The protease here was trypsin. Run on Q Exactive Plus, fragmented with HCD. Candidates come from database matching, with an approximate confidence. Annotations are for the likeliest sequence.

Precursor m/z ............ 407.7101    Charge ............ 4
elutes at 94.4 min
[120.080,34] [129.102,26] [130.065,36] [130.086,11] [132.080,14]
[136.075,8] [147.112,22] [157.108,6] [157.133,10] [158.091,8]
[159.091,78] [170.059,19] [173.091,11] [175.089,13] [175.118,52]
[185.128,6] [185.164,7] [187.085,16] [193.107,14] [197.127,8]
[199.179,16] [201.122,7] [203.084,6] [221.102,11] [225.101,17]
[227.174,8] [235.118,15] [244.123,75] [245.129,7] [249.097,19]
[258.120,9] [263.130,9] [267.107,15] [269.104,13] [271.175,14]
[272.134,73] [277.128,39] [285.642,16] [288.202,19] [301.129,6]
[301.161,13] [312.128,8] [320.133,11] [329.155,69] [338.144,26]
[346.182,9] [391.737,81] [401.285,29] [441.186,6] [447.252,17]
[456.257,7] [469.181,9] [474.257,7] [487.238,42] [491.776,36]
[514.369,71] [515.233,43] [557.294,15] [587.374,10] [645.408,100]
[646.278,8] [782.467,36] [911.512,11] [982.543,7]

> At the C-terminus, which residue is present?
Arginine (R).

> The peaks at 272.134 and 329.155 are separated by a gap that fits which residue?
The spacing of 57.021 matches glycine (G), whose residue mass is 57.021.

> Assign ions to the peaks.
| m/z | ion |
|---|---|
| 175.118 | y1 |
| 288.202 | y2 |
| 401.285 | y3 |
| 514.369 | y4 |
| 645.408 | y5 |
| 782.467 | y6 |
| 391.737 | y6^2 |
| 911.512 | y7 |
| 456.257 | y7^2 |
| 982.543 | y8 |
| 491.776 | y8^2 |
| 557.294 | y9^2 |
| 272.134 | b2 |
| 329.155 | b3 |
| 515.233 | b4 |
| 258.120 | b4^2 |
| 646.278 | b5 |
| 157.108 | y1-H2O |
| 158.091 | y1-NH3 |
| 271.175 | y2-NH3 |
| 447.252 | y7-H2O^2 |
| 312.128 | b3-NH3 |
| 301.161 | a3 |
| 487.238 | a4 |
| 175.089 | int. MA-CO |
| 199.179 | int. LI-CO |
| 203.084 | int. MA |
| 227.174 | int. LI |
| 245.129 | int. ML |
| 249.097 | int. EH-H2O |
| 267.107 | int. EH |
| 269.104 | int. HM |
| 320.133 | int. AEH-H2O |
| 338.144 | int. AEH |
| 469.181 | int. MAEH |
| 159.091 | Imm-W |

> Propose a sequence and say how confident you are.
{"RDGWMAEHMLILR": "99%"}